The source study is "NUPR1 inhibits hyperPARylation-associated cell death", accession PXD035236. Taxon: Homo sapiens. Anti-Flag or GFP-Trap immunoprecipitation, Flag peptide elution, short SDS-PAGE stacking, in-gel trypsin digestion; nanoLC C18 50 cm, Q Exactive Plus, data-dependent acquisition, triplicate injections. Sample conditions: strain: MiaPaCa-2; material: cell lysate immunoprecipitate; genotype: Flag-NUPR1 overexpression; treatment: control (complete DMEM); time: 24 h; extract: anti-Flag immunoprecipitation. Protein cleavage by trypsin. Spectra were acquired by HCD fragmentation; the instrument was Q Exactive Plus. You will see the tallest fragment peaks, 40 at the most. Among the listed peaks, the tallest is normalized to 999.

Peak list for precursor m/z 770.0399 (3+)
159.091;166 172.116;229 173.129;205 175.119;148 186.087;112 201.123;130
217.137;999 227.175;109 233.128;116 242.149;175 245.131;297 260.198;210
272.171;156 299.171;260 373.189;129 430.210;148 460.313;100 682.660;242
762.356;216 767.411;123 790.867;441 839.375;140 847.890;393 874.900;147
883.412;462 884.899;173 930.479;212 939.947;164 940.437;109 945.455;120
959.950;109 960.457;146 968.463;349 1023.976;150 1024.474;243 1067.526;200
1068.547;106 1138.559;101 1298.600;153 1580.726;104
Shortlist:
1. MLQGLANGPQC(+57.02)AHYC(+57.02)FSLLK (confidence 99%)
Molecular formula: C101H158N28O28S3
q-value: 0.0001
Taxon: Homo sapiens
Observed mass: 2307.098 Da
Order not shown by the fragments: M1-L2, P9-Q10, C15-F16, S17-L18, L19-K20
Fragment matches:
159.091;166(?) 172.116;229(?) 173.129;205(internal-SL-CO) 175.119;148(?) 186.087;112(internal-QG) 201.123;130(internal-SL)
217.137;999(a2) 227.175;109(internal-LL) 233.128;116(?) 242.149;175(internal-LQ) 245.131;297(b2) 260.198;210(y2)
272.171;156(?) 299.171;260(internal-LQG) 373.189;129(b3) 430.210;148(b4) 460.313;100(y4) 682.660;242(?)
762.356;216(y12++) 767.411;123(y6) 790.867;441(y13++) 839.375;140(y14-NH3++) 847.890;393(y14++) 874.900;147(y15-NH3++)
883.412;462(y15++) 884.899;173(?) 930.479;212(y7) 939.947;164(y16++) 940.437;109(?) 945.455;120(?)
959.950;109(y17-NH3++) 960.457;146(y17-NH3++ isotope) 968.463;349(y17++) 1023.976;150(y18-NH3++) 1024.474;243(y18-NH3++ isotope) 1067.526;200(y8)
1068.547;106(?) 1138.559;101(y9) 1298.600;153(y10) 1580.726;104(y13)